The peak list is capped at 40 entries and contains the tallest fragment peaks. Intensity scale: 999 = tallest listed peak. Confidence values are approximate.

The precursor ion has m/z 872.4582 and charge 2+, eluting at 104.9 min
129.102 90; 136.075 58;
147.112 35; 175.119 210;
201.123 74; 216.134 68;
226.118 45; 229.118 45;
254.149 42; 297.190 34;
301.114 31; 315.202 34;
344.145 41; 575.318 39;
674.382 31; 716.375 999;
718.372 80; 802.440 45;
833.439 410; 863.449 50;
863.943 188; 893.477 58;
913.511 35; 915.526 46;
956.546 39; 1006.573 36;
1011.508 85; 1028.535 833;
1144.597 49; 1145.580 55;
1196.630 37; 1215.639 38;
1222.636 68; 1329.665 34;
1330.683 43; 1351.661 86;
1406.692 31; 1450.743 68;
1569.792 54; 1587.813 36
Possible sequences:
* RLSSLLNEDPAIMER | fairly confident, 90%
PTMs: none | Formula: C73H126N22O25S | Calculated monoisotopic mass: 1742.8985 Da | Precursor mass error: +1.9 ppm | Intensity explained: 59% | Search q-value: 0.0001 | Precursor neutral mass: 1742.902 Da | Stretches of unproven order: L2-E8, P10-A11, I12-E14
Annotated peaks:
129.102 90 (n/a); 136.075 58 (n/a);
147.112 35 (n/a); 175.119 210 (y1);
201.123 74 (internal LS); 216.134 68 (n/a);
226.118 45 (n/a); 229.118 45 (n/a);
254.149 42 (n/a); 297.190 34 (n/a);
301.114 31 (n/a); 315.202 34 (n/a);
344.145 41 (n/a); 575.318 39 (n/a);
674.382 31 (n/a); 716.375 999 (y6);
718.372 80 (n/a); 802.440 45 (n/a);
833.439 410 (n/a); 863.449 50 (parent-H2O²⁺);
863.943 188 (parent-NH3²⁺); 893.477 58 (n/a);
913.511 35 (b8); 915.526 46 (n/a);
956.546 39 (n/a); 1006.573 36 (n/a);
1011.508 85 (b9-NH3); 1028.535 833 (b9);
1144.597 49 (n/a); 1145.580 55 (n/a);
1196.630 37 (b11); 1215.639 38 (n/a);
1222.636 68 (n/a); 1329.665 34 (n/a);
1330.683 43 (n/a); 1351.661 86 (n/a);
1406.692 31 (n/a); 1450.743 68 (n/a);
1569.792 54 (b14); 1587.813 36 (y14)

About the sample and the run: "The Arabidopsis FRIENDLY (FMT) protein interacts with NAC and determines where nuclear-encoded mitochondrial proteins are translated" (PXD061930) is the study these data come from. Sample organism: Arabidopsis thaliana. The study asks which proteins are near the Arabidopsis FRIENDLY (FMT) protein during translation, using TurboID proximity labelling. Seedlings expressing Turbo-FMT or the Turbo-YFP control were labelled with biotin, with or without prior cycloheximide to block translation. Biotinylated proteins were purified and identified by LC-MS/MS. Sample conditions: material: seedlings; time: 8 days growth, 6 h biotin labelling; medium: liquid medium; extract: streptavidin-purified biotinylated proteins, on-bead trypsin digest. The peptides result from digestion with trypsin. Spectra from Q Exactive Plus.